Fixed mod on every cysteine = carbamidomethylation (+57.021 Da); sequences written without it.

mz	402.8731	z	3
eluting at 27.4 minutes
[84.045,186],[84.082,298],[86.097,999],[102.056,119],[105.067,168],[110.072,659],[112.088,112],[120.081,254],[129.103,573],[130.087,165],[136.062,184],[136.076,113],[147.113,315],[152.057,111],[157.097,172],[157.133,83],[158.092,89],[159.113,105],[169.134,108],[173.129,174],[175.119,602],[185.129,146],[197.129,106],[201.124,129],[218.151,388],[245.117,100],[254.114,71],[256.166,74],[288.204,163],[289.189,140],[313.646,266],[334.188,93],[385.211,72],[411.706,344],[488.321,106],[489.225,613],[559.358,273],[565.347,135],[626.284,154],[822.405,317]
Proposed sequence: PSSIPVHPCGR
Assignment confidence: favoured
Competing matches: -
Measured neutral mass: 1205.597 Da
Identified fragments:
86.097 → imm(L/I)
110.072 → imm(H)
112.088 → imm(R-NH3)
157.097 → a2
158.092 → y1-NH3
169.134 → internal-PV-CO
173.129 → internal-SI-CO
175.119 → y1
197.129 → internal-PV
201.124 → internal-SI
245.117 → y4^2+
254.114 → b3-H2O
313.646 → y5^2+
334.188 → internal-PVH
385.211 → b4
411.706 → y7^2+
489.225 → y4
626.284 → y5
822.405 → y7

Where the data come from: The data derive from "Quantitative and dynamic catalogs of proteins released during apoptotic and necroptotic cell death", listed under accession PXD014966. organism=Homo sapiens. Experimental condition: treatment: vehicle (DMSO); time: 7 h; method: label-free. The proteins had been digested by trypsin. Precursors were fragmented using HCD.